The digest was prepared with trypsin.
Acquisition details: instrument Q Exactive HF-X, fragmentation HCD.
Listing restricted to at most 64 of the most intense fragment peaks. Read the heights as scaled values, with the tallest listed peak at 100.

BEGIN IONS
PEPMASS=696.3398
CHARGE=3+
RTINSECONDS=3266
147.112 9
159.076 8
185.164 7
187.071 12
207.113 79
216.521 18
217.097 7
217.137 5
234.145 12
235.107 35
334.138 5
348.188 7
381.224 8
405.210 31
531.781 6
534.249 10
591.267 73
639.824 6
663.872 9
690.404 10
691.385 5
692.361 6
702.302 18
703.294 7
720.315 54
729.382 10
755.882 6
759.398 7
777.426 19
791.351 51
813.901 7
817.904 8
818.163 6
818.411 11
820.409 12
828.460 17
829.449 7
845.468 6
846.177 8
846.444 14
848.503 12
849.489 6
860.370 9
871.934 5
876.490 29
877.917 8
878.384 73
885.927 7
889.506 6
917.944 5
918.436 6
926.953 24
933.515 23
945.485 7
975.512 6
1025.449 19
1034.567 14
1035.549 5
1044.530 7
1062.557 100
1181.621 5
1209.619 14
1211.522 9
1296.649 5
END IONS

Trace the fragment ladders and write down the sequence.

With a charge of 3+, the precursor at m/z 696.3398 amounts to 2085.998 Da as a neutral molecule.

y series, C-terminal end first, starting from the mass of water plus a proton (19.018):
y1 147.112: +128.094 = K
y2 234.145: +87.033 = S
y3 348.188: +114.043 = N
y4 405.210: +57.022 = G
y5 534.249: +129.039 = E
y6 591.267: +57.018 = G
y7 720.315: +129.048 = E
y8 791.351: +71.036 = A
y9 878.384: +87.033 = S
y10 1025.449: +147.065 = F
y ion 1211.522: +186.073 = a gap that could be W, or A + D, or E + G
Remainder from the last y ion to MH+: 875.48 = a gap of unknown composition

The b series is read from the N-terminus and starts from a proton (1.007):
b2 235.107: +234.100 = a gap that could be A + Y, or F + S, or H + P
b ion 777.426: +542.319 = a gap of unknown composition
b ion 876.490: +99.064 = V
b ion 933.515: +57.025 = G
b ion 1062.557: +129.042 = E
b ion 1209.619: +147.062 = F
b ion 1296.649: +87.030 = S

Reading, N- to C-terminus: [234.100 Da][542.319 Da]VGEFSAEGEGNSK (unresolved stretches are given as masses).

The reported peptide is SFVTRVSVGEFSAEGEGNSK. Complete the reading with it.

SF accounts for the 234.100 gap (calc. 234.100).
VTRVS accounts for the 542.319 gap (calc. 542.318).
Its calculated mass is 2085.997 Da, and the precursor gives 2085.998.

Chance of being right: 0.99
Annotated peaks: 147.112 y1, 234.145 y2, 348.188 y3, 405.210 y4, 534.249 y5, 591.267 y6, 720.315 y7, 791.351 y8, 878.384 y9, 1025.449 y10, 1211.522 y12, 926.953 y18²⁺, 235.107 b2, 777.426 b7, 876.490 b8, 933.515 b9, 1062.557 b10, 531.781 b10²⁺, 1209.619 b11, 1296.649 b12, 702.302 y7-H2O, 703.294 y7-NH3, 860.370 y9-H2O, 917.944 y18-H2O²⁺, 217.097 b2-H2O, 1044.530 b10-H2O, 639.824 b12-H2O²⁺, 918.436 b18-H2O²⁺, 207.113 a2, 848.503 a8, 1034.567 a10, 1181.621 a11, 159.076 internal SA, 187.071 internal GE, 334.138 internal GEF